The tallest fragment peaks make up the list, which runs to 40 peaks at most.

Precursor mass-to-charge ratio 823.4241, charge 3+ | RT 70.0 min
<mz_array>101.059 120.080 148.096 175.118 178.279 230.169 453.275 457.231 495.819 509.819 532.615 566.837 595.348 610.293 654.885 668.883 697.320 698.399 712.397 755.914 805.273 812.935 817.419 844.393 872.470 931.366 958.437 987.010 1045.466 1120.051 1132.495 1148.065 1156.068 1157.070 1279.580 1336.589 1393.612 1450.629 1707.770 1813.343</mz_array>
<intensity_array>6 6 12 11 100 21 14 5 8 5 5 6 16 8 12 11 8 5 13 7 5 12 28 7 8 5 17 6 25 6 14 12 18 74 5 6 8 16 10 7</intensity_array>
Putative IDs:
1. [+229.1629]-SSK[+229.1629]GSIGGGFSSGGFSGGSFSR | about even
2. [+229.1629]-SSK[+229.1629]GSLGGGFSSGGFSGGSFSR | about even
What each peak is (top candidate): 120.08: imm. F, 175.12: y1, 230.17: intact tag, 453.28: b5++, 509.82: b6++, 566.84: b8++, 595.35: b9++, 610.29: y6, 668.88: b10++, 697.32: y7, 712.40: b11++, 755.91: b12++, 812.94: b14++, 817.42: precursor-H2O+++, 844.39: y8, 958.44: y10, 987.01: b18++, 1045.47: y11, 1132.50: y12, 1279.58: y13, 1336.59: y14, 1393.61: y15, 1450.63: y16, 1707.77: y19

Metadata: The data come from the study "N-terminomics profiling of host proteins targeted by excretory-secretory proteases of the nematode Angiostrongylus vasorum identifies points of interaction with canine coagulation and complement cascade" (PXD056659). The study covers Canis lupus familiaris and Angiostrongylus vasorum. Experimental condition: material: serum; health: healthy; tmt channels: Angiostrongylus vasorum ESP-treated and PBS control, 5 dogs each; extract: post-polymer N-terminal peptides (TAILS). Digestion of the proteins employed trypsin. Instrument: Orbitrap Fusion Lumos (fragmentation by HCD).